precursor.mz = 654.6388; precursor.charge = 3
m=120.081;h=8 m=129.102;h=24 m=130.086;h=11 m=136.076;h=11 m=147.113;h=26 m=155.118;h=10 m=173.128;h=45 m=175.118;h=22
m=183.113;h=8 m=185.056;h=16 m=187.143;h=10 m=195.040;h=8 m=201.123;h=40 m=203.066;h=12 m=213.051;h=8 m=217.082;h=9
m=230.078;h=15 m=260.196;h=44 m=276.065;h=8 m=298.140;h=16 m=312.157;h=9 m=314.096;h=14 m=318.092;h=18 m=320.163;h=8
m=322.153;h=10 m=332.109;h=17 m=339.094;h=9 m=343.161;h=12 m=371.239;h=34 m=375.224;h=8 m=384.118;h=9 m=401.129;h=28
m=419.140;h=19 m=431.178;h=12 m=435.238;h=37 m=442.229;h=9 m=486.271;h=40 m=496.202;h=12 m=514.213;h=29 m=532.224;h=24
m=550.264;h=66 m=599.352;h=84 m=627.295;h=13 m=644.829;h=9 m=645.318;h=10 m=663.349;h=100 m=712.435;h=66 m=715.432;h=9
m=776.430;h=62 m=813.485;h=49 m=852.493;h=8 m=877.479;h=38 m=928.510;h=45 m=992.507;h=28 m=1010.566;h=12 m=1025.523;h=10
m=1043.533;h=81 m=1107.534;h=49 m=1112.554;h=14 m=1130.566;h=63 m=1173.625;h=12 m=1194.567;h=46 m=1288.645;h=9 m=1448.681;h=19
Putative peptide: DNGNLC[Carbamidomethyl]DYGTHNILDLK
P(correct): 90%
Theoretical neutral mass: 1960.8949 Da
Precursor error: -0.2 ppm
Bonds covered: 10 of 16
Neutral mass: 1960.895 Da
Order not shown by the fragments: D1-N2, G3-L5, G9-T10, N12-L14
Peak annotations: 260.196: y2, 147.113: y1, 129.102: y1-H2O, 1448.681: y12, 230.078: b2, 1010.566: y9, 1173.625: y10, 130.086: y1-NH3, 136.076: immonium Y, 715.432: y6, 1288.645: y11, 384.118: b4-NH3, 644.829: y11++, 852.493: y7, 213.051: b2-NH3, 375.224: y3

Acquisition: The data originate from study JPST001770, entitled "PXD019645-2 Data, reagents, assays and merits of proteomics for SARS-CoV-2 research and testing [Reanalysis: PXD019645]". Proteolysis: trypsin. Data were collected on Orbitrap Fusion Lumos.